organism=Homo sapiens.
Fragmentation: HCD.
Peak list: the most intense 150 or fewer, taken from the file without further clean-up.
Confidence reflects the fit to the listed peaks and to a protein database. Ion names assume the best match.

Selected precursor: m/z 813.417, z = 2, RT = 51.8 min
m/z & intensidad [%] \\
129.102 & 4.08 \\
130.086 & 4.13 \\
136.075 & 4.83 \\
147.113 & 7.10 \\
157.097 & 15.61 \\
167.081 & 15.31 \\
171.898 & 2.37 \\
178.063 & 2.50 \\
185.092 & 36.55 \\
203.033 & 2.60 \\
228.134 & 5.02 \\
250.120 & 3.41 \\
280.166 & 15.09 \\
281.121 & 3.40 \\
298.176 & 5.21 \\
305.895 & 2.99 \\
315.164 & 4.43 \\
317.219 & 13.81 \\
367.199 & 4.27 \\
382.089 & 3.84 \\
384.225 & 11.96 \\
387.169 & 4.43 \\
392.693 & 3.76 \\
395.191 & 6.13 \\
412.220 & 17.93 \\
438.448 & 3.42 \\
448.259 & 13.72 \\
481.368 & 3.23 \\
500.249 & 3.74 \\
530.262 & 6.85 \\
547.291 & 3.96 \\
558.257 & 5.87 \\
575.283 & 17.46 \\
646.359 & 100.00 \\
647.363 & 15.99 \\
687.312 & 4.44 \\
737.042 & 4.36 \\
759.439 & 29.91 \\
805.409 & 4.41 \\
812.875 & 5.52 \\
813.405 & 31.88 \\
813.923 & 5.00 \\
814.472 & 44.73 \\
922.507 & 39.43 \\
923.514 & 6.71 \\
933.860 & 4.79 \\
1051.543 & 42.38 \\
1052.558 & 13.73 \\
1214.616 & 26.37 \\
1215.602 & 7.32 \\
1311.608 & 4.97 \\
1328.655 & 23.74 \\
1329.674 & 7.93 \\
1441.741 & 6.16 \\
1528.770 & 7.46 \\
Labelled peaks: 147.113 y1 +K, 317.219 y3 +GL, 448.259 y4 +M, 646.359 y6 +PT, 759.439 y7 +L, 922.507 y8 +Y, 1051.543 y9 +E, 1214.616 y10 +Y, 1328.655 y11 +N, 1441.741 y12 +L, 1528.770 y13 +S, 185.092 b2 +PS, 298.176 b3 +L, 412.220 b4 +N, 575.283 b5 +Y, 129.102 y1-H2O, 130.086 y1-NH3, 167.081 b2-H2O, 280.166 b3-H2O, 395.191 b4-NH3, 558.257 b5-NH3, 157.097 a2, 384.225 a4, 547.291 a5, 228.134 internal LN, 315.164 internal SLN, 387.169 internal PTMG, 136.075 immonium Y, 647.363 y6 M+1, 923.514 y8 M+1
Best hit: PSLNYEYLPTMGLK (firm)
Theoretical neutral mass: 1624.8171 Da
Cleavages seen: 11 of 13
From protein: Putative aspartate aminotransferase, cytoplasmic 2 (GOT1L1, Q8NHS2)
Protein's organism: Homo sapiens
Measured neutral mass: 1624.819 Da